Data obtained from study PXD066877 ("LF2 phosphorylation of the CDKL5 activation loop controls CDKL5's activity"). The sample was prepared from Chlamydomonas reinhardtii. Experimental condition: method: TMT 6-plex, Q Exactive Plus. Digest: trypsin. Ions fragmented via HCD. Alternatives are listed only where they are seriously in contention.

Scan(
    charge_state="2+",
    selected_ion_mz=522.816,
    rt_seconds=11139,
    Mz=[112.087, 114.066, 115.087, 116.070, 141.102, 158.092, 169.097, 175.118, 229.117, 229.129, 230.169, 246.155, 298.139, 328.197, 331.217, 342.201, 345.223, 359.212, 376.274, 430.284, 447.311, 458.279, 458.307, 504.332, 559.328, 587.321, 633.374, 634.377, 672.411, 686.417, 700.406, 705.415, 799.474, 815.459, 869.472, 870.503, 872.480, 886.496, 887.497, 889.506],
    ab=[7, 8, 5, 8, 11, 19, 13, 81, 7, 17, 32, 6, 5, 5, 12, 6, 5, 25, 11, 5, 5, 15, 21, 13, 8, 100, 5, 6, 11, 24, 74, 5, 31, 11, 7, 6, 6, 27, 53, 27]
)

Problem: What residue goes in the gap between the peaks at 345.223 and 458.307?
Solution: A residue mass of 113.084, that of leucine or isoleucine (L/I), matches the observed gap of 113.084.

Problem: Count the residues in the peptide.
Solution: Residues: 7.

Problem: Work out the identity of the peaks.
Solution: 175.118: y1, 246.155: y2, 345.223: y3, 458.307: y4, 686.417: y6, 359.212: b1, 458.279: b2, 587.321: b3, 700.406: b4, 799.474: b5, 870.503: b6, 158.092: y1-NH3, 229.129: y2-NH3, 328.197: y3-NH3, 331.217: a1, 430.284: a2, 559.328: a3, 672.411: a4, 229.117: int(VE), 342.201: int(VEI), 112.087: immonium R-NH3, 230.169: tag ion

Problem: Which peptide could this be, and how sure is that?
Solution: (+229.16)-EVEIVAR (confidence 99%)

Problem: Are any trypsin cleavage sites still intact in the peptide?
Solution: The peptide contains none.

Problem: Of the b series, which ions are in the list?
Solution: b1, b2, b3, b4, b5 and b6.

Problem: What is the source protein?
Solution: PAS domain-containing protein (CHLRE_10g427850v5, A0A2K3D9L6), residues 386 to 392.

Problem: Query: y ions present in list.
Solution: y1, y2, y3, y4 and y6.